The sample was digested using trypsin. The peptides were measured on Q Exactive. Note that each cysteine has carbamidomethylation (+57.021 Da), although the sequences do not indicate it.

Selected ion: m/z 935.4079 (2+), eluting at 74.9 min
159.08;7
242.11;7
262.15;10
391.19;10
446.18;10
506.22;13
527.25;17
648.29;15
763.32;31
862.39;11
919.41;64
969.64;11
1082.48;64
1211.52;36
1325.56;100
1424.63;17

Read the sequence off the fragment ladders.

Converting the precursor at m/z 935.4079 (2+) to neutral mass gives 1868.801 Da.

With water plus a proton (19.018) as the starting point, the y ladder from the C-terminus reads:
y2 262.15: +243.13 = a gap, perhaps D + K, or R + S
y3 391.19: +129.04 = E
y4 506.22: +115.03 = D
y6 648.29: +142.07 = a mass that would fit A + A
y7 763.32: +115.03 = D
y8 862.39: +99.07 = V
y9 919.41: +57.02 = G
y10 1082.48: +163.07 = Y
y11 1211.52: +129.04 = E
y12 1325.56: +114.04 = N
y13 1424.63: +99.07 = V
Taking the last y ion from MH+ leaves 445.18 = residues not identified by this step

Putting the steps together: <445.18>VNEYGVD<142.07>DE<243.13>. This is not a full sequence.

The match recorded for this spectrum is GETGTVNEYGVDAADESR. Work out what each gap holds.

The gap of 445.18 is GETGT, calculated 445.181.
The gap of 142.07 is AA, calculated 142.074.
The gap of 243.13 is SR, calculated 243.133.
The whole peptide comes to 1868.802 Da, against 1868.801 measured.

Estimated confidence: confident
What each peak is: 159.08 a2; 262.15 y2; 391.19 y3; 446.18 b5; 506.22 y4; 527.25 b6-H2O; 648.29 y6; 763.32 y7; 862.39 y8; 919.41 y9; 1082.48 y10; 1211.52 y11; 1325.56 y12; 1424.63 y13